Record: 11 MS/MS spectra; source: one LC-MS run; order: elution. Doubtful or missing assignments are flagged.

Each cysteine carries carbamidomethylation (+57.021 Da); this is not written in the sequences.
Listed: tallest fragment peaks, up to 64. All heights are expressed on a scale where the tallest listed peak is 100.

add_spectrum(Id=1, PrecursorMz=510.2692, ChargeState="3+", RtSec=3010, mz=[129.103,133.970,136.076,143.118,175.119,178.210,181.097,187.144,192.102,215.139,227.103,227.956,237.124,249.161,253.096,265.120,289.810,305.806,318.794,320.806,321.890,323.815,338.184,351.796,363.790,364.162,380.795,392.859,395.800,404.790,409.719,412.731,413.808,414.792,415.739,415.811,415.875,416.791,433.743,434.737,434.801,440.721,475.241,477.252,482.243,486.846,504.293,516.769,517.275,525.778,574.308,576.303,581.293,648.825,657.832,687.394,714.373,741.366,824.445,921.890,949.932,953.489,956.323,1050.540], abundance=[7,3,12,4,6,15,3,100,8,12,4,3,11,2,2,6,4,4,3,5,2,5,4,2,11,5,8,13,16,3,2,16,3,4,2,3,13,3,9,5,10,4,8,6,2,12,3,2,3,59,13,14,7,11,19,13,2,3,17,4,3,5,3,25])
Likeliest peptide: TIYTPEHLVHYR
Confidence in the match: confident, 99%
Runners-up: nothing close
Molecular formula: C71H105N19O19 | Precursor mass error: +1.5 ppm | Matched intensity: 63% | Species: Macaca mulatta
Peak identities: 175.119 = y1, 338.184 = y2, 475.241 = y3, 574.308 = y4, 687.394 = y5, 824.445 = y6, 412.731 = y6²⁺, 953.489 = y7, 477.252 = y7²⁺, 1050.540 = y8, 525.778 = y8²⁺, 657.832 = y10²⁺, 714.373 = y11²⁺, 215.139 = b2, 576.303 = b5, 516.769 = y8-H2O²⁺, 648.825 = y10-H2O²⁺, 187.144 = a2, 227.103 = PE internal, 237.124 = YT-CO internal, 265.120 = YT internal, 364.162 = PEH internal, 136.076 = imm Y, 517.275 = y8-H2O²⁺ 13C

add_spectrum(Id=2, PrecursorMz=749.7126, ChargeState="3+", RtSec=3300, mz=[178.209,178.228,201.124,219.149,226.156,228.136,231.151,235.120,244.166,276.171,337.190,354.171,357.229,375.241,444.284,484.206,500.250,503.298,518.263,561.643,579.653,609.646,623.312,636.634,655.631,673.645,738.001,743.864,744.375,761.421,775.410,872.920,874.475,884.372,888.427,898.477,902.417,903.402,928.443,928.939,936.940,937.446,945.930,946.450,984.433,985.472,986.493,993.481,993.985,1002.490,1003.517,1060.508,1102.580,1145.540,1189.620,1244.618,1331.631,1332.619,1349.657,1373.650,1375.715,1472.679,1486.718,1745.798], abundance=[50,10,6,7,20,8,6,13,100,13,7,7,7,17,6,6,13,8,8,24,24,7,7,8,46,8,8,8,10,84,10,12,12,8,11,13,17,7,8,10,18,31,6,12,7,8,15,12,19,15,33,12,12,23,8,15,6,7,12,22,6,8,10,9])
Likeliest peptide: KFVQGNTVEVSCHPGYSLPK
Confidence in the match: confident, 99%
Runners-up: nothing close
Molecular formula: C100H155N27O30S | Precursor mass error: +0.3 ppm | Matched intensity: 66%
Peak identities: 244.166 = y2, 444.284 = y4, 761.421 = y7, 898.477 = y8, 1145.540 = y10, 1244.618 = y11, 1373.650 = y12, 872.920 = y16²⁺, 936.940 = y17²⁺, 986.493 = y18²⁺, 276.171 = b2, 375.241 = b3, 503.298 = b4, 775.410 = b7, 874.475 = b8, 1003.517 = b9, 1102.580 = b10, 1189.620 = b11, 1349.657 = b12, 1486.718 = b13, 743.864 = b13²⁺, 902.417 = b16²⁺, 945.930 = b17²⁺, 1002.490 = b18²⁺, 226.156 = y2-H2O, 928.443 = y17-NH3²⁺, 357.229 = b3-H2O, 1331.631 = b12-H2O, 1332.619 = b12-NH3, 937.446 = b17-NH3²⁺, 993.481 = b18-H2O²⁺, 993.985 = b18-NH3²⁺, 201.124 = TV internal, 228.136 = VQ internal, 235.120 = HP internal, 518.263 = PGYSL internal, 928.939 = y17-NH3²⁺ 13C

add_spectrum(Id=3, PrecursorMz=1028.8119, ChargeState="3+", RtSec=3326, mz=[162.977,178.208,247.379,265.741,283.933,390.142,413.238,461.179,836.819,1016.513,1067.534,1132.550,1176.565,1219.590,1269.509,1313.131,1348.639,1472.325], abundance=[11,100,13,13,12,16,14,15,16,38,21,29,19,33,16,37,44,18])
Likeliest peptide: TCQAWSSMTPHSHSRTPENYPNGGLIR
Confidence in the match: tentative, 60%
Runners-up: nothing close
Peak identities: 1016.513 = y18²⁺, 1132.550 = y20²⁺, 1219.590 = y22²⁺, 390.142 = b3, 461.179 = b4, 1269.509 = b11-H2O

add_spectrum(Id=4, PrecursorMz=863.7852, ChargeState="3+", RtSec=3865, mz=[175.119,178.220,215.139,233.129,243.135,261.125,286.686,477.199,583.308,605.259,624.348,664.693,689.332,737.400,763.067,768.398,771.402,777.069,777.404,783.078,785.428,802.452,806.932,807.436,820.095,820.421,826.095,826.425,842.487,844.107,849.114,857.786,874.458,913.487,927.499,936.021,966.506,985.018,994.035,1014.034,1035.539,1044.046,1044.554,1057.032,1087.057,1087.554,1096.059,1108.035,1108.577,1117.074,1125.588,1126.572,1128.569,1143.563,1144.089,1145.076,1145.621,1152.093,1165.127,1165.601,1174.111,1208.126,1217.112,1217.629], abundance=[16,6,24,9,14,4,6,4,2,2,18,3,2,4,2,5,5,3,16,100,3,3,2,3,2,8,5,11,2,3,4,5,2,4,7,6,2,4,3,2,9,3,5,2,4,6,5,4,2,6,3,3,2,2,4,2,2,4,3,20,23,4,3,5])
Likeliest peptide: LEPYTDQLRTQVNTQTEQLRR
Confidence in the match: confident, 99%
Runners-up: nothing close
Molecular formula: C109H181N35O38 | Precursor mass error: +1.2 ppm | Matched intensity: 68%
Peak identities: 175.119 = y1, 286.686 = y4²⁺, 802.452 = y6, 1145.621 = y9, 737.400 = y12²⁺, 936.021 = y15²⁺, 1044.046 = y17²⁺, 1125.588 = y18²⁺, 1174.111 = y19²⁺, 783.078 = y19³⁺, 826.095 = y20³⁺, 243.135 = b2, 1217.629 = b10, 1208.126 = b20²⁺, 785.428 = y6-NH3, 913.487 = y7-NH3, 1128.569 = y9-NH3, 806.932 = y13-NH3²⁺, 927.499 = y15-NH3²⁺, 985.018 = y16-NH3²⁺, 1035.539 = y17-NH3²⁺, 1117.074 = y18-NH3²⁺, 1165.127 = y19-H2O²⁺, 1165.601 = y19-NH3²⁺, 215.139 = a2, 857.786 = p-H2O³⁺, 477.199 = PYTD internal, 605.259 = PYTDQ internal, 807.436 = y13-NH3²⁺ 13C, 826.425 = y20³⁺ 13C, 1044.554 = y17²⁺ 13C

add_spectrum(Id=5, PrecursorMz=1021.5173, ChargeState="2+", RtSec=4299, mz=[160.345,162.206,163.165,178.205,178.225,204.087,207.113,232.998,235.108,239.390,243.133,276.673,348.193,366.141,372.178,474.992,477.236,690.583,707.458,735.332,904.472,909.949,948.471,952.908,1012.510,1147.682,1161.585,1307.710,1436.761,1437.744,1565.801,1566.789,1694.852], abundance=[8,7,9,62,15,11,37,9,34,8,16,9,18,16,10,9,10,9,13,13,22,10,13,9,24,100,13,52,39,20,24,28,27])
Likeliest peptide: AYLEEECPETLRKYLK
Confidence in the match: confident, 99%
Runners-up: nothing close
Molecular formula: C91H144N22O29S | Precursor mass error: +0.5 ppm | Matched intensity: 64%
Peak identities: 707.458 = y5, 1147.682 = y9, 1307.710 = y10, 1436.761 = y11, 1565.801 = y12, 1694.852 = y13, 904.472 = y14²⁺, 235.108 = b2, 348.193 = b3, 477.236 = b4, 735.332 = b6, 948.471 = b15²⁺, 207.113 = a2, 1012.510 = p-H2O²⁺, 243.133 = LE internal, 372.178 = LEE internal

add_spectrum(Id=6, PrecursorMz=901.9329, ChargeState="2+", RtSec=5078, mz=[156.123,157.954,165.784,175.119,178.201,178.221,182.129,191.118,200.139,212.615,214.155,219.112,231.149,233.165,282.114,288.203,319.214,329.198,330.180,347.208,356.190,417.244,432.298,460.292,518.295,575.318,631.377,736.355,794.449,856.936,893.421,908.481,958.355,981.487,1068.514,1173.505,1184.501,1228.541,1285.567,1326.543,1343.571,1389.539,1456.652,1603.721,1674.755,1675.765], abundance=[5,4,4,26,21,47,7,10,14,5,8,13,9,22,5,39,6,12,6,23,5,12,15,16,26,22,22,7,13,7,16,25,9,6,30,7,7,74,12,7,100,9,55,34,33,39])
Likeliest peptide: KAFLDCCNYITELR
Confidence in the match: confident, 99%
Runners-up: nothing close
Molecular formula: C78H123N21O24S2 | Precursor mass error: +1.2 ppm | Matched intensity: 78%
Peak identities: 175.119 = y1, 288.203 = y2, 417.244 = y3, 518.295 = y4, 631.377 = y5, 908.481 = y7, 1068.514 = y8, 1228.541 = y9, 1343.571 = y10, 1456.652 = y11, 1603.721 = y12, 1674.755 = y13, 200.139 = b2, 347.208 = b3, 460.292 = b4, 575.318 = b5, 1285.567 = b10, 1326.543 = y10-NH3, 182.129 = b2-H2O, 329.198 = b3-H2O, 330.180 = b3-NH3, 319.214 = a3, 432.298 = a4, 893.421 = p-NH3²⁺, 191.118 = AF-CO internal, 219.112 = AF internal, 1675.765 = y13 13C

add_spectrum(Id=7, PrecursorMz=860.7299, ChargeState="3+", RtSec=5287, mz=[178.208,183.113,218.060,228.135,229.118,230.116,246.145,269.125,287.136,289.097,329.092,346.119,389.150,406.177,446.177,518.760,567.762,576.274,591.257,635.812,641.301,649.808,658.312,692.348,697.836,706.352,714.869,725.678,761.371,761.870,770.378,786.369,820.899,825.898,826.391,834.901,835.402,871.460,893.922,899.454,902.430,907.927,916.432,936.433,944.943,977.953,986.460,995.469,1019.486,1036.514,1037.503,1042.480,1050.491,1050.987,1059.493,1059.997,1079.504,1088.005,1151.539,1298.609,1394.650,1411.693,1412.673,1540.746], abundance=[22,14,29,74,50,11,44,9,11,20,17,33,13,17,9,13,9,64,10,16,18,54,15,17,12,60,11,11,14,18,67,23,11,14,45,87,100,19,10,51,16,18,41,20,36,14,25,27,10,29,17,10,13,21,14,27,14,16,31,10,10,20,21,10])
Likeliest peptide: QRAACAQLHDFLQEYGTQGCQV
Confidence in the match: confident, 99%
Runners-up: nothing close
Molecular formula: C108H166N34O36S2 | Precursor mass error: +1.3 ppm | Matched intensity: 85%
Peak identities: 246.145 = y2, 406.177 = y3, 591.257 = y5, 658.312 = b6, 786.369 = b7, 899.454 = b8, 1036.514 = b9, 518.760 = b9²⁺, 1151.539 = b10, 576.274 = b10²⁺, 1298.609 = b11, 649.808 = b11²⁺, 1411.693 = b12, 706.352 = b12²⁺, 770.378 = b13²⁺, 834.901 = b14²⁺, 916.432 = b15²⁺, 944.943 = b16²⁺, 995.469 = b17²⁺, 1059.493 = b18²⁺, 1088.005 = b19²⁺, 228.135 = y2-H2O, 229.118 = y2-NH3, 389.150 = y3-NH3, 1019.486 = b9-NH3, 567.762 = b10-NH3²⁺, 641.301 = b11-NH3²⁺, 697.836 = b12-NH3²⁺, 761.371 = b13-H2O²⁺, 761.870 = b13-NH3²⁺, 825.898 = b14-H2O²⁺, 826.391 = b14-NH3²⁺, 907.927 = b15-NH3²⁺, 936.433 = b16-NH3²⁺, 986.460 = b17-H2O²⁺, 1050.491 = b18-H2O²⁺, 1050.987 = b18-NH3²⁺, 1079.504 = b19-NH3²⁺, 871.460 = a8, 218.060 = GC internal, 230.116 = TQ internal, 269.125 = GTQ-H2O internal, 287.136 = GTQ internal, 289.097 = CQ internal, 346.119 = QGC internal, 835.402 = b14²⁺ 13C, 1059.997 = b18²⁺ 13C

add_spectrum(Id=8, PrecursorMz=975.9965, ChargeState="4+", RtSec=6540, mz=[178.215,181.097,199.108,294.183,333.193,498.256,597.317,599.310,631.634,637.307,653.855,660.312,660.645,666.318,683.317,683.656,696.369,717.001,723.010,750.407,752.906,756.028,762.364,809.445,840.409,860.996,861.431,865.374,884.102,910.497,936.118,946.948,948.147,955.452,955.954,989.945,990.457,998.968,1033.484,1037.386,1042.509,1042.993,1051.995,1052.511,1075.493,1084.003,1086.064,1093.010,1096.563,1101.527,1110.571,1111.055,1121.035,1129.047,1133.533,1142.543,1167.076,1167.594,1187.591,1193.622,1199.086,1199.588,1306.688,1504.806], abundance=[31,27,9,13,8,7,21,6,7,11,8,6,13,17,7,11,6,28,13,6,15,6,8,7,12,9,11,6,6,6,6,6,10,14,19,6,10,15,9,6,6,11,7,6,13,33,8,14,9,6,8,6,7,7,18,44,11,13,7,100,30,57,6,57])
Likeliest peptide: NM[Oxidation]ATRPYSIHAHGVQTESSTVIPTLPGETLTYVWK
Confidence in the match: fairly confident, 90%
Runners-up: nothing close
Molecular formula: C174H270N46O54S | Precursor mass error: +1.4 ppm | Matched intensity: 64%
Peak identities: 333.193 = y2, 696.369 = y5, 809.445 = y6, 910.497 = y7, 1096.563 = y9, 1193.622 = y10, 597.317 = y10²⁺, 1306.688 = y11, 653.855 = y11²⁺, 1504.806 = y13, 752.906 = y13²⁺, 840.409 = b15²⁺, 955.452 = b17²⁺, 637.307 = b17³⁺, 998.968 = b18²⁺, 666.318 = b18³⁺, 1093.010 = b20²⁺, 1142.543 = b21²⁺, 1199.086 = b22²⁺, 1033.484 = b9-NH3, 946.948 = b17-NH3²⁺, 990.457 = b18-NH3²⁺, 1084.003 = b20-H2O²⁺, 1133.533 = b21-H2O²⁺, 181.097 = PT-H2O internal, 199.108 = PT internal, 498.256 = PGETL internal, 955.954 = b17²⁺ 13C, 1199.588 = b22²⁺ 13C

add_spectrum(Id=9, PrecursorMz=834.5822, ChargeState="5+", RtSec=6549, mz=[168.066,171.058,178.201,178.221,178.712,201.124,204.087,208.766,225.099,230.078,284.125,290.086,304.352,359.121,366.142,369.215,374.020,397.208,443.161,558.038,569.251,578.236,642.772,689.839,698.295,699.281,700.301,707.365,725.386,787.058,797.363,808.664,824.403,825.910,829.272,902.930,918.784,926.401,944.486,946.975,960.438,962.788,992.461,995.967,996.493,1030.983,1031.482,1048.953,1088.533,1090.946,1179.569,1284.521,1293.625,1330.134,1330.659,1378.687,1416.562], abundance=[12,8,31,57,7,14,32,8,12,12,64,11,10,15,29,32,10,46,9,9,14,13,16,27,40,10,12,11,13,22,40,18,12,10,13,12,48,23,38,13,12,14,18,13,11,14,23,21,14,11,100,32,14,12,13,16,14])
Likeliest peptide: SHCLAEVENDEMPADLPSLAADYVESKDVCKNYAEAK
Confidence in the match: fairly confident, 90%
Runners-up: nothing close
Molecular formula: C176H274N46O65S3 | Precursor mass error: +0.8 ppm | Matched intensity: 48%
Peak identities: 1030.983 = y18²⁺, 1179.569 = y21²⁺, 824.403 = y22³⁺, 1293.625 = y23²⁺, 918.784 = y25³⁺, 225.099 = b2, 569.251 = b5, 698.295 = b6, 797.363 = b7, 926.401 = b8, 578.236 = b10²⁺, 1284.521 = b11, 201.124 = y2-NH3, 699.281 = b12-H2O²⁺, 284.125 = PAD internal, 359.121 = END internal, 369.215 = PSLA internal, 397.208 = PADL internal, 1031.482 = y18²⁺ 13C

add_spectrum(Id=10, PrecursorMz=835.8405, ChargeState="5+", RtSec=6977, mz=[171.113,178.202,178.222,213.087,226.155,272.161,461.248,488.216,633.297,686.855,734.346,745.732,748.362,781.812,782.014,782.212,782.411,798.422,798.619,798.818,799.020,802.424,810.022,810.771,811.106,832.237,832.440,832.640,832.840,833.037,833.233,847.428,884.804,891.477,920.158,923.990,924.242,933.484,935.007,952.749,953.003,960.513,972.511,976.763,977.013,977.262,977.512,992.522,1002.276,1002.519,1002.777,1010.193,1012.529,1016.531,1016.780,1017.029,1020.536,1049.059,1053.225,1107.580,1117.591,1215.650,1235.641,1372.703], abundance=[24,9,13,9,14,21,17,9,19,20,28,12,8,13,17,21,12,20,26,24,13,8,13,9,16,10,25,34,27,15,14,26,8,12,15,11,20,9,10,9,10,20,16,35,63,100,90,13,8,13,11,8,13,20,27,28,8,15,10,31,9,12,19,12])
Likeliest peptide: LGTPDFQLFKNGVAQEPVHLDSPAIKHQFLLTGDTQGR
Confidence in the match: fairly confident, 90%
Runners-up: nothing close
Molecular formula: C188H292N52O56 | Precursor mass error: +1.5 ppm | Matched intensity: 38%
Peak identities: 461.248 = y4, 633.297 = y6, 734.346 = y7, 847.428 = y8, 960.513 = y9, 1107.580 = y10, 1235.641 = y11, 1372.703 = y12, 686.855 = y12²⁺, 935.007 = y17²⁺, 992.522 = y18²⁺, 1049.059 = y19²⁺, 1117.591 = y20²⁺, 1215.650 = y22²⁺, 810.771 = y22³⁺, 920.158 = y25³⁺, 1010.193 = y28³⁺, 171.113 = b2, 272.161 = b3, 832.237 = p-H2O⁵⁺, 832.440 = p-NH3⁵⁺, 488.216 = PDFQ internal, 811.106 = y22³⁺ 13C, 832.640 = p-NH3⁵⁺ 13C, 832.840 = p-NH3⁵⁺ 13C2, 833.037 = p-NH3⁵⁺ 13C3

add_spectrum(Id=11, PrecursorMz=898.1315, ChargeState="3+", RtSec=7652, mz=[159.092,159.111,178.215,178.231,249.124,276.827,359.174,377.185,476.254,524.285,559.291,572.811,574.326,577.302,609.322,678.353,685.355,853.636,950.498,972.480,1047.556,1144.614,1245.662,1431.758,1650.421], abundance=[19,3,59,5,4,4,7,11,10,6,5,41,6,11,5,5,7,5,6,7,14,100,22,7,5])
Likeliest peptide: FTQVTPTSLSAQWTPPNVQLTGYR
Confidence in the match: fairly confident, 90%
Runners-up: nothing close
Molecular formula: C122H186N32O37 | Precursor mass error: +2.6 ppm | Matched intensity: 70% | Species: Macaca mulatta
Peak identities: 950.498 = y8, 1047.556 = y9, 524.285 = y9²⁺, 1144.614 = y10, 572.811 = y10²⁺, 1245.662 = y11, 1431.758 = y12, 249.124 = b2, 377.185 = b3, 476.254 = b4, 577.302 = b5, 359.174 = b3-H2O, 559.291 = b5-H2O, 159.092 = imm W

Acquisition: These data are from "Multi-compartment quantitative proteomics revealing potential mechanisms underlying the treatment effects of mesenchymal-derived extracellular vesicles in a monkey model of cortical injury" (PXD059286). Sample from Macaca mulatta. Sample conditions: material: depleted plasma; health: cortical injury of primary motor cortex; time: 14 days after injury (before second infusion). Digestion was done with trypsin. MS2 spectra: HCD, acquired on Orbitrap Fusion Lumos.